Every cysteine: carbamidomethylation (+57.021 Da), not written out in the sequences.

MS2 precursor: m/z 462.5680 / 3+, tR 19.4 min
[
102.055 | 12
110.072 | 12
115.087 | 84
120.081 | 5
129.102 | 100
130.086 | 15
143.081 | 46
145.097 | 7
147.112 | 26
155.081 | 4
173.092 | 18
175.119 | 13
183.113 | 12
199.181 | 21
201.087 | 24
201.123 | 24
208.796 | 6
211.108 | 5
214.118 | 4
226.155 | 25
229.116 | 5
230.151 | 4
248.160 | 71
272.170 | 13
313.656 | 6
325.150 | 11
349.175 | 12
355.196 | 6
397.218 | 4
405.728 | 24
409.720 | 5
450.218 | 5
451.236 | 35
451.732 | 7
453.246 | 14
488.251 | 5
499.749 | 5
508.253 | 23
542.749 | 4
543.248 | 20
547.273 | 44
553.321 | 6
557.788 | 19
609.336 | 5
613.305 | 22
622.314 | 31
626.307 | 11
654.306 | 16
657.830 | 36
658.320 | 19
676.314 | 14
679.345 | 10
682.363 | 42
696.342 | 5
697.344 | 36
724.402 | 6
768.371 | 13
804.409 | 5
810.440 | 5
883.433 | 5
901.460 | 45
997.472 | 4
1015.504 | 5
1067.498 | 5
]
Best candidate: AAEVNPKEPSDTK, secure, 99%
PTMs: none
Molecular formula: C58H96N16O23
Monoisotopic mass: 1384.6834 Da
Explained intensity: 67%
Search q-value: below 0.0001
Neutral mass: 1384.682 Da
Stretches of unproven order: S10-D11
Fragment ions: {"y1-H2O": 129.10, "a2": 115.09, "y2": 248.16, "b2": 143.08, "y8": 901.46, "y5": 547.27, "y12++": 657.83, "y8++": 451.24, "y11++": 622.31, "y1": 147.11, "int(PK)": 226.16, "int(EV-CO)": 201.12, "int(AE)": 201.09, "y9++": 508.25, "y11-H2O++": 613.31, "y10++": 557.79, "y3-H2O++": 173.09, "int(PKEPSD)": 654.31, "y1-NH3": 130.09, "y6": 676.31, "imm E": 102.06, "int(PKE)": 355.20, "int(EV-H2O)": 211.11, "int(EV)": 229.12, "y7": 804.41, "y9": 1015.50, "y4": 450.22, "y2-H2O": 230.15, "int(VN)": 214.12}

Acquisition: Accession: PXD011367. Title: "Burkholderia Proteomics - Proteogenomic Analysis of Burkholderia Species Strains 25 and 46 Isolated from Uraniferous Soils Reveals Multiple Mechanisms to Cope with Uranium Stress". The biological source of the sample is Burkholderia sp. H5.7(2011). Cell pellets lysed in SDS buffer with freeze-thaw and bead beating; SDS-PAGE lanes cut into four sections, in-gel trypsin digestion; nanoLC C18 60 min gradient, Q Exactive HF data-dependent MS/MS; three technical replicates. Experimental condition: strain: SRS-46; genome: SAMN08567954; material: cells; treatment: uranyl nitrate; dose: 1000 µM uranium; time: 1 day; medium: 4 M medium with 0.04% yeast extract. The digesting enzyme was trypsin.